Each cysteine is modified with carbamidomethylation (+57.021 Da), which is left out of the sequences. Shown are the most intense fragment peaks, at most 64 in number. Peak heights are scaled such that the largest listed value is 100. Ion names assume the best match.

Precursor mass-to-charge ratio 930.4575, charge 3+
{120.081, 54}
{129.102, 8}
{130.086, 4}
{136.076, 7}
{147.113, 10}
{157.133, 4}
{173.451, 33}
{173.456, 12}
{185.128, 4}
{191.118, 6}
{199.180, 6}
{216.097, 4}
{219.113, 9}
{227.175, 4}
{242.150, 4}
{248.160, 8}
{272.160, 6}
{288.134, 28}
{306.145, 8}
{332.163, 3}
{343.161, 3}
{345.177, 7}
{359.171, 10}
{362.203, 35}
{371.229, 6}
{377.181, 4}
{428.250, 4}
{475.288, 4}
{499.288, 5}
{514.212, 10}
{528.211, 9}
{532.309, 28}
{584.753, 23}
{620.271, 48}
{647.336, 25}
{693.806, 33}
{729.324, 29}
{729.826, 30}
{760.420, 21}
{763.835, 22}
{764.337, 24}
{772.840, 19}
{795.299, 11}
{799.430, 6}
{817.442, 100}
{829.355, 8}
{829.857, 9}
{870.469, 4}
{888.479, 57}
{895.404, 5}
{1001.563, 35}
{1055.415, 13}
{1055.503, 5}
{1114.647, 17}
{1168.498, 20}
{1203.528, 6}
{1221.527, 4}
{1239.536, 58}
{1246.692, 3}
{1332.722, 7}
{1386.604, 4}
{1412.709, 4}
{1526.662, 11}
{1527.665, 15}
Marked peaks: [(147.11, "y1"), (248.16, "y2"), (362.20, "y3"), (475.29, "y4"), (532.31, "y5"), (647.34, "y6"), (760.42, "y7"), (817.44, "y8"), (888.48, "y9"), (1001.56, "y10"), (1114.65, "y11"), (1332.72, "y13"), (795.30, "b7"), (1055.42, "b9"), (1168.50, "b10"), (1239.54, "b11"), (1386.60, "b12"), (129.10, "y1-H2O"), (130.09, "y1-NH3"), (345.18, "y3-NH3"), (799.43, "y8-H2O"), (870.47, "y9-H2O"), (1221.53, "b11-H2O"), (1526.66, "b14-H2O"), (332.16, "a3"), (157.13, "internal LA-CO"), (185.13, "internal LA"), (191.12, "internal AF-CO"), (199.18, "internal LL-CO"), (216.10, "internal NT"), (219.11, "internal AF"), (227.18, "internal LL"), (242.15, "internal LAG"), (288.13, "internal FAS-H2O"), (306.15, "internal FAS"), (343.16, "internal GIDG"), (377.18, "internal AFAS"), (120.08, "immonium F"), (136.08, "immonium Y"), (1527.67, "b14-H2O+i")]
Call: FPDSTSCPYLAFASMLLAGIDGINTK (0.95)
Modified residues: only the fixed ones; Chemical formula: C125H193N29O39S2; Precursor error: +2.0 ppm; Intensity explained: 65%; Cleavages seen: 17 of 25; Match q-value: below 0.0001; Stretches of unproven order: F1-C7, P8-Y9, S14-M15

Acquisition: The study's record names Sulfurospirillum multivorans and Sulfurospirillum cavolei NBRC 109482. Sample details: material: cells; extract: crude extract, short SDS gel cleanup. The digestion used trypsin. The mass spectrometer used was Orbitrap Fusion, with HCD as the fragmentation method.